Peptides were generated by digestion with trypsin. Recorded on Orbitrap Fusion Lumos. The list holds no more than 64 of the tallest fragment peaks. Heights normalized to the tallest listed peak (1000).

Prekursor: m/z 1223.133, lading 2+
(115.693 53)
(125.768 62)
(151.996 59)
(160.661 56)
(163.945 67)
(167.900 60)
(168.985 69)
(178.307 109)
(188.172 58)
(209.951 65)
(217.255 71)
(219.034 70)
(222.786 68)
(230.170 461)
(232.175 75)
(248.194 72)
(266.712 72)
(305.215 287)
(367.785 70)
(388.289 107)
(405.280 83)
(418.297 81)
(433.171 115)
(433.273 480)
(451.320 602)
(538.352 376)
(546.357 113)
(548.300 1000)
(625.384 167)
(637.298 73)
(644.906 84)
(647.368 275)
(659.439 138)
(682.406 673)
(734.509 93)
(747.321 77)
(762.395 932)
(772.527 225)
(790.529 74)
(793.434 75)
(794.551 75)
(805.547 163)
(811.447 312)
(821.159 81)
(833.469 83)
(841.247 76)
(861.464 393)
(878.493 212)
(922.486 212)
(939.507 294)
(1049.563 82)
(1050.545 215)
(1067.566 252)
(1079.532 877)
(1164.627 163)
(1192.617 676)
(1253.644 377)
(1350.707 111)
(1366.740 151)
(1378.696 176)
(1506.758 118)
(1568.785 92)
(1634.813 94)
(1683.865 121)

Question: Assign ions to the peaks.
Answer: {"y1+": 451.320, "y2+": 538.352, "y3+": 625.384, "y4+": 682.406, "y5+": 811.447, "y6+": 939.507, "y7+": 1067.566, "y8+": 1253.644, "y9+": 1366.740, "y11+": 1683.865, "b1+": 433.273, "b2+": 548.300, "b3+": 647.368, "b4+": 762.395, "b5+": 861.464, "b6+": 1079.532, "b7+": 1192.617, "b8+": 1378.696, "b9+": 1506.758, "b10+": 1634.813, "y5-H2O+": 793.434, "y6-NH3+": 922.486, "y7-H2O+": 1049.563, "y7-NH3+": 1050.545, "a1+": 405.280, "a5+": 833.469, "a7+": 1164.627, "a8+": 1350.707, "internal DVW[Dioxidation]": 433.171, "tag ion": 305.215}

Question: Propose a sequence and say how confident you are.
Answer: [TMTpro]-QDVDVW[Dioxidation]LWQQEGSSK[TMTpro] - 90%

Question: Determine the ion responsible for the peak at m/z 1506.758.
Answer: m/z 1506.758 = b9+; the first 9 residues (QDVDVWLWQ), charge 1+.

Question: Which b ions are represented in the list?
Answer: b1, b2, b3, b4, b5, b6, b7, b8, b9 and b10.

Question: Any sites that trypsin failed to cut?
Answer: No.

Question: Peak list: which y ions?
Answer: y1, y2, y3, y4, y5, y6, y7, y8, y9 and y11.